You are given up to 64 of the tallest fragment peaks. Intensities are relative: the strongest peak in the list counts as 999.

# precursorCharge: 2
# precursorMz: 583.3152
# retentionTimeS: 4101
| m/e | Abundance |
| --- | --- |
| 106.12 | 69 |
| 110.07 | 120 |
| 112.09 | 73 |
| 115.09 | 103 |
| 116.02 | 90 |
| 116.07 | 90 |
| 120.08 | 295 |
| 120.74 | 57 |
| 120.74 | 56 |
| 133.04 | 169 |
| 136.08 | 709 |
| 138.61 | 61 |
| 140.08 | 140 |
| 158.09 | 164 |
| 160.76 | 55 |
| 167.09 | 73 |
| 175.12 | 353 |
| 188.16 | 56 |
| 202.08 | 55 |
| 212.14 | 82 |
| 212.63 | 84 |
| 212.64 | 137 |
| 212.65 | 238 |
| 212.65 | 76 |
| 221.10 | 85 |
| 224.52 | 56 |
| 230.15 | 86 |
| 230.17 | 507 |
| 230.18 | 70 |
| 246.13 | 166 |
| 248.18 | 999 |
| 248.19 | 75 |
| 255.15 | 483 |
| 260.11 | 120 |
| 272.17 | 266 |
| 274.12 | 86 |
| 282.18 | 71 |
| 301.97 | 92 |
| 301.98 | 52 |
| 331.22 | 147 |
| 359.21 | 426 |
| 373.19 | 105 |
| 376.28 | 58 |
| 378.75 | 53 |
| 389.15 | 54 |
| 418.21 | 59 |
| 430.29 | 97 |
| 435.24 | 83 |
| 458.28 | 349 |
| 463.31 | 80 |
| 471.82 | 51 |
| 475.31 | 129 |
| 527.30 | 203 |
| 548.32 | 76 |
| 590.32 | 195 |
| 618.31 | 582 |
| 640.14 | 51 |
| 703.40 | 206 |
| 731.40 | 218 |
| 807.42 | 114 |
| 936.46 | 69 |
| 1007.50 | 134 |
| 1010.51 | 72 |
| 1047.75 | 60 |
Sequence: [+229.1629]-EVC[+57.0215]LYPR
ID confidence: firm
Other candidates: n/a
Elemental formula: C49[13C]4H85N12[15N]O14S; Matched intensity: 56%; Bonds covered: 6 of 6; Source protein: Asparagine--tRNA ligase, cytoplasmic (AsnRS, Q9V434); Residues: 545-551
Ions assigned: 136.08 imm(Y), 618.31 b(3)+, 230.17 tag ion, 255.15 y(2)-NH3+, 359.21 b(1)+, 175.12 y(1)+, 458.28 b(2)+, 272.17 y(2)+, 731.40 b(4)+, 703.40 a(4)+, 590.32 a(3)+, 133.04 imm(C(cam)), 246.13 internal-C[+57.0215]L-CO, 158.09 y(1)-NH3+, 331.22 a(1)+, 260.11 internal-VC[+57.0215], 807.42 y(6)+, 373.19 internal-VC[+57.0215]L, 430.29 a(2)+, 274.12 internal-C[+57.0215]L, 435.24 y(3)+, 548.32 y(4)+, 112.09 imm(R-NH3), 418.21 y(3)-NH3+

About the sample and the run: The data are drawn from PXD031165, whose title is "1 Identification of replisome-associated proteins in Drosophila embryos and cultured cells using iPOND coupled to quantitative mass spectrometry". The sample under study is from Drosophila melanogaster. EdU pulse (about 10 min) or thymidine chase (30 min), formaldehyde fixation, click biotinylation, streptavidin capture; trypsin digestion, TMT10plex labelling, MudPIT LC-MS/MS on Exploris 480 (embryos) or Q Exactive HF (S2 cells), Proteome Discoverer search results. Sample details: material: whole embryos; time: 3-5 h after egg laying (post-MZT); extract: iPOND streptavidin pull-down of EdU-labelled nascent chromatin; multiplexed conditions: EdU pulse and thymidine chase replicates. Digestion protease: trypsin. Fragment ions were generated by HCD.